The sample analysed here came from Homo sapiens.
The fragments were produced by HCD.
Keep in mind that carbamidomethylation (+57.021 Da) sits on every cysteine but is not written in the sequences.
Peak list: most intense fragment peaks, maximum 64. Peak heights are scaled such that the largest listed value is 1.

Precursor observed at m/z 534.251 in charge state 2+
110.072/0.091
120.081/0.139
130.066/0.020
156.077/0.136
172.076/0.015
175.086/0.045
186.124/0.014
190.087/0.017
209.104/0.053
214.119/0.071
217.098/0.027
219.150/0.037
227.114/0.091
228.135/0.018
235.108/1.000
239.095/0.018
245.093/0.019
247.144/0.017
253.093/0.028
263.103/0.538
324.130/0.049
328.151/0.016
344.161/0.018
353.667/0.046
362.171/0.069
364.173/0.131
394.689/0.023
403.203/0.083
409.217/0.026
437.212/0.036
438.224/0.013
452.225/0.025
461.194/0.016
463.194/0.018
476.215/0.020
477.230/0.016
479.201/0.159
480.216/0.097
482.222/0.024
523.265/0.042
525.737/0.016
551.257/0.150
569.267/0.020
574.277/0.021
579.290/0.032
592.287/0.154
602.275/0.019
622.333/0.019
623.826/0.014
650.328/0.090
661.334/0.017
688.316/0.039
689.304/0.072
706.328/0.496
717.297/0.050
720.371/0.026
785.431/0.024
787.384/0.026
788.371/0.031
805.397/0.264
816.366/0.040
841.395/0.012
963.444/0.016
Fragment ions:
235.108 a2
263.103 b2
706.328 y6
805.397 y7
479.201 y4
592.287 y5
120.081 immonium F
156.077 y1
364.173 y3
110.072 immonium H
227.114 y2
403.203 y7 2+
689.304 y6-NH3
214.119 internal-VN
362.171 b3
209.104 y2-H2O
324.130 internal-DHA
353.667 y6 2+
688.316 y6-H2O
219.150 internal-FV-CO
437.212 internal-LDHA
788.371 y7-NH3
253.093 internal-DH
787.384 y7-H2O
394.689 y7-NH3 2+
574.277 y5-H2O
476.215 b4
245.093 b2-H2O
344.161 b3-H2O
228.135 internal-NL
247.144 internal-FV
525.737 precursor-NH3 2+
461.194 y4-H2O
186.124 internal-VN-CO
First choice: DFVNLDHAH [99%]
Mods: none
Source protein: Programmed cell death protein 2-like (PDCD2L, Q9BRP1)
Organism: Homo sapiens
Measured neutral mass: 1066.487 Da
Order taken from the database: D1-F2